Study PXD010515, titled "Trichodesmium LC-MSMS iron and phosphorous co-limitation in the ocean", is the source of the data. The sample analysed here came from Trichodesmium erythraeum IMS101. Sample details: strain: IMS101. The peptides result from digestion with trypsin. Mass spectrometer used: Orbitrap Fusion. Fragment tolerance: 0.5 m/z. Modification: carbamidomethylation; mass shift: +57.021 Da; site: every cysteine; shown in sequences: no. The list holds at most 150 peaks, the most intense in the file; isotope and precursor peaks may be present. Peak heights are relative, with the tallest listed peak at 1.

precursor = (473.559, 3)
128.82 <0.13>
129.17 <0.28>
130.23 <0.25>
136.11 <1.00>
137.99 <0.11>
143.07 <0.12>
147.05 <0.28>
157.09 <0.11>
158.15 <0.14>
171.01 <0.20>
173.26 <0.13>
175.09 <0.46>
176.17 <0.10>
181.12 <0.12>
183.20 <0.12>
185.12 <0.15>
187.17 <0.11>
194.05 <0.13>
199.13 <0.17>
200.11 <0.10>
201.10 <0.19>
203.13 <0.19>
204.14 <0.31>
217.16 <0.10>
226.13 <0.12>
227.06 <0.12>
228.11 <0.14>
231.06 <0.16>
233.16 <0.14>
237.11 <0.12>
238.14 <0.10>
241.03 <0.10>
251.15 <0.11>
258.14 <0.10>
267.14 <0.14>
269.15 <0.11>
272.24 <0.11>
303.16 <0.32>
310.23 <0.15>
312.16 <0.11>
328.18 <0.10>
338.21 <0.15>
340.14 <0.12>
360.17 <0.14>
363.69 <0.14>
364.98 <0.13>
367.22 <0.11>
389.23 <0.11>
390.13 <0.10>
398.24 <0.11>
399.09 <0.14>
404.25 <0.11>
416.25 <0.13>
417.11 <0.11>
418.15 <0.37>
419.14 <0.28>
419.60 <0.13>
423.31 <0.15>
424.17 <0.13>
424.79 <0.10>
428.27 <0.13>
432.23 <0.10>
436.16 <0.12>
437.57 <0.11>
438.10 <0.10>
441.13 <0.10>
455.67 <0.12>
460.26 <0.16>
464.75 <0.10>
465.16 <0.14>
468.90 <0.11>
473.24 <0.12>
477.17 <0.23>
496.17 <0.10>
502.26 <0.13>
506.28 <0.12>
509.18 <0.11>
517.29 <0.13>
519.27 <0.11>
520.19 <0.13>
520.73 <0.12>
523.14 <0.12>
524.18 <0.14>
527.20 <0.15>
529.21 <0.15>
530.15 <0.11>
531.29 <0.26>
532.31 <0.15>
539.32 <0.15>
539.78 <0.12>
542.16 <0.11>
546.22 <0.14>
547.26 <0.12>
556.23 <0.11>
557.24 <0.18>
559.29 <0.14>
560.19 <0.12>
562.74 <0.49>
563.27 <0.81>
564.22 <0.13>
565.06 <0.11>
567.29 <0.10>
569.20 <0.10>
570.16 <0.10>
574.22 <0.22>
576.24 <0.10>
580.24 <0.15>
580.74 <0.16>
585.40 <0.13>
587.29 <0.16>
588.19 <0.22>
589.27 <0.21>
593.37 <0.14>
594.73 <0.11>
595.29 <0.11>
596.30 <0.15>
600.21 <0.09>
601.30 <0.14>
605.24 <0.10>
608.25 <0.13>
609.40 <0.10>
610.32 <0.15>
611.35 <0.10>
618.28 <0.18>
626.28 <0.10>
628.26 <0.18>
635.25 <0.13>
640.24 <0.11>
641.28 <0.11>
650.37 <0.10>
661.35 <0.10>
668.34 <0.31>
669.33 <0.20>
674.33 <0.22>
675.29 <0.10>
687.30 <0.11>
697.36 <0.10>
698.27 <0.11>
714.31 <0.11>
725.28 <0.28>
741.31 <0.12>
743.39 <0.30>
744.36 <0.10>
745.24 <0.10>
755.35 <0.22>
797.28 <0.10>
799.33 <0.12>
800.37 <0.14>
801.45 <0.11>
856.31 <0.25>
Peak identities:
* 147.05 = y1+
* 204.14 = y2+
* 303.16 = y3+
* 418.15 = y4+
* 531.29 = y5+
* 668.34 = y6+
* 799.33 = y7+
* 608.25 = b10++
* 136.11 = imm Y
First choice: YPTEEMHIDVGK
Match confidence: firm
Modified residues: none; Explained intensity: 13%; Bond coverage: 7 of 11; Source protein: DUF1400 domain-containing protein (Tery_2897, Q110K9); Location: 148-159; Measured neutral mass: 1417.655 Da